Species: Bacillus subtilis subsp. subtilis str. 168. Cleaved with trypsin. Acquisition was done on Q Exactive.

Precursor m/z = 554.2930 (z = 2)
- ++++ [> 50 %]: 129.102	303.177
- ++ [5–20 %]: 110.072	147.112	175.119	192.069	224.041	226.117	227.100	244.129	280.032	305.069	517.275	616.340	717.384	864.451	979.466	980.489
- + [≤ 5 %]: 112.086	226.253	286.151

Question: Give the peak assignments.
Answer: 175.119 = y(1), 303.177 = y(2), 517.275 = y(4), 616.340 = y(5), 717.384 = y(6), 864.451 = y(7), 979.466 = y(8), 244.129 = b(2), 286.151 = y(2)-NH3, 226.117 = b(2)-H2O, 227.100 = b(2)-NH3, 112.086 = imm(R-NH3)

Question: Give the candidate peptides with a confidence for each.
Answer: KDFTVVDQR (0.99)